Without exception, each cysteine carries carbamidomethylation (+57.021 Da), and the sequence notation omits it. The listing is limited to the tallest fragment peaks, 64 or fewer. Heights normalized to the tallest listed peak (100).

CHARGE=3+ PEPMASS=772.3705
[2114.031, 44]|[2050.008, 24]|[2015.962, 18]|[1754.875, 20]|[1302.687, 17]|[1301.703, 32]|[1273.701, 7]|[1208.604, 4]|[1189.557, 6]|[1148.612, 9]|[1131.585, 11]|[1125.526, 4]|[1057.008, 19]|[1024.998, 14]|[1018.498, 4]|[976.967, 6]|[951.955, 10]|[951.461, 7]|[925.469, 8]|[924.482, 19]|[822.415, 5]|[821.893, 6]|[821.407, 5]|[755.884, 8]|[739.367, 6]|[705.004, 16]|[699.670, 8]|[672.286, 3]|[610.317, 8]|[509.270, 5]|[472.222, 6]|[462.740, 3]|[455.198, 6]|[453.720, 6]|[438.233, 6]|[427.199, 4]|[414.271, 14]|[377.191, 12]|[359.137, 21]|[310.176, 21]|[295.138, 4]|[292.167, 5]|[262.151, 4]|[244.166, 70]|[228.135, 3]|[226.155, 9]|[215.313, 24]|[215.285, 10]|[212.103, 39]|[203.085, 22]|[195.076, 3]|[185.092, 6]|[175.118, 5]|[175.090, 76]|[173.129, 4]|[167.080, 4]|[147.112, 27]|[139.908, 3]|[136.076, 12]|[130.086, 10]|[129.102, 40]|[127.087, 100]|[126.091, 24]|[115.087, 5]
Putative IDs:
* AMPNM(+15.99)LMFRPADGKETAGAYK [98%]
Precursor mass error: -0.5 ppm
Backbone bonds with an ion: 13 of 20
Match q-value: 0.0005
Source protein: transketolase (LOC100837200, I1H1V5)
Protein's organism: Brachypodium distachyon
Peak labels:
| m/z | ion |
|---|---|
| 129.102 | y1-H2O |
| 130.086 | y1-NH3 |
| 136.076 | imm(Y) |
| 147.112 | y1 |
| 175.090 | a2 |
| 203.085 | b2 |
| 310.176 | y2 |
| 359.137 | internal-PNM(+15.99) |
| 438.233 | y4 |
| 462.740 | y9(2+) |
| 472.222 | internal-PNM(+15.99)L |
| 509.270 | y5 |
| 610.317 | y6 |
| 739.367 | y7 |
| 755.884 | y14(2+) |
| 821.407 | y15(2+) |
| 924.482 | y9 |
| 951.461 | y17(2+) |
| 951.955 | y17(2+) iso1 |
| 1057.008 | y19(2+) |
| 1754.875 | y16 |
| 2015.962 | y18 |

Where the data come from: This one is from Brachypodium distachyon. Sample conditions: material: leaf; health: healthy; extract: co-immunoprecipitation eluate, in-gel trypsin digest. The enzyme used for digestion was trypsin. Run on Q Exactive HF. Charge deconvolution was applied to those fragments whose charge was readable.